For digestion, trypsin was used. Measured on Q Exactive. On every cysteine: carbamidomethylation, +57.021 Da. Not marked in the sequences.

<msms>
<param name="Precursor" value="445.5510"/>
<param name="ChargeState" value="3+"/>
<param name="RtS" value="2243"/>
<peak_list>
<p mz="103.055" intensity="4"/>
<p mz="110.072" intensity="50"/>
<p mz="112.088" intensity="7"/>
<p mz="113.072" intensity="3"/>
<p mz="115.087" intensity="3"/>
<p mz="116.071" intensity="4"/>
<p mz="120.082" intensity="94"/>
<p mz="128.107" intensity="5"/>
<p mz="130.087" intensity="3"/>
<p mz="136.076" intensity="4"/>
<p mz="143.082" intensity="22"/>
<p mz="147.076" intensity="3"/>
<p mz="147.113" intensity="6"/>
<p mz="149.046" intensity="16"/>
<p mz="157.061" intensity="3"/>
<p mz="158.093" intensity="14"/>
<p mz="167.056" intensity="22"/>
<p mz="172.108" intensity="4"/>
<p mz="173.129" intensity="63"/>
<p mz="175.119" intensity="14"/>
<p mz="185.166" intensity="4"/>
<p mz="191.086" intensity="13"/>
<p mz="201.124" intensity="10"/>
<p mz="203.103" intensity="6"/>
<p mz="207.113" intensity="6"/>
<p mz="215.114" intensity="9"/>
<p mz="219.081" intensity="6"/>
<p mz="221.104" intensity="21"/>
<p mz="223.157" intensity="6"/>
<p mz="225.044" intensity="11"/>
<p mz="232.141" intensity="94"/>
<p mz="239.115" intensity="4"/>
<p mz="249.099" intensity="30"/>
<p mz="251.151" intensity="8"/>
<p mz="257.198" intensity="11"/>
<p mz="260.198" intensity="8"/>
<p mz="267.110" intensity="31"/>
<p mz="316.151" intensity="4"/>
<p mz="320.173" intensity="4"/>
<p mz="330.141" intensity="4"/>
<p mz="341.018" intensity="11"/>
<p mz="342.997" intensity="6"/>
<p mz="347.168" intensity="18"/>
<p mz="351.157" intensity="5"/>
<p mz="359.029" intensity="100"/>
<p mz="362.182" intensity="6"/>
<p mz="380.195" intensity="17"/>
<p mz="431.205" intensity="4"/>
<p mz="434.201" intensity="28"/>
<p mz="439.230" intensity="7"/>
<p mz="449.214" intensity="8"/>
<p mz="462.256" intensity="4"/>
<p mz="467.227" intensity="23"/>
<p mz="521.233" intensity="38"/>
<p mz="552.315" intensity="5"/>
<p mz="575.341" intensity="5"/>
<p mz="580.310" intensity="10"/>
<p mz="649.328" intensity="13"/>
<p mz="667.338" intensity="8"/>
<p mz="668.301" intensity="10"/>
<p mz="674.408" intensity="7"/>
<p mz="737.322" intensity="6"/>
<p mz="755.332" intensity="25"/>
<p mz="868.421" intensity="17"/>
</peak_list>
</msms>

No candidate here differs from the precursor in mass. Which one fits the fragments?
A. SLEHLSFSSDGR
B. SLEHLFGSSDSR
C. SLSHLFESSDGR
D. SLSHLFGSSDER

Option: A; peptide: SLEHLSFSSDGR.

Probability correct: 0.99
Peak labels: 110.072 = imm. H | 112.088 = imm. R-NH3 | 120.082 = imm. F | 158.093 = y1-NH3 | 173.129 = a2 | 175.119 = y1 | 201.124 = b2 | 215.114 = y2-NH3 | 223.157 = internal-HL-CO | 232.141 = y2 | 239.115 = internal-EH-CO | 249.099 = internal-EH-H2O | 251.151 = internal-HL | 267.110 = internal-EH | 330.141 = y3-NH3 | 347.168 = y3 | 362.182 = internal-LEH-H2O | 380.195 = internal-LEH | 434.201 = y4 | 439.230 = a4 | 449.214 = b4-H2O | 467.227 = b4 | 521.233 = y5 | 552.315 = a5 | 580.310 = b5 | 649.328 = b6-H2O | 667.338 = b6 | 668.301 = y6 | 737.322 = y7-H2O | 755.332 = y7 | 868.421 = y8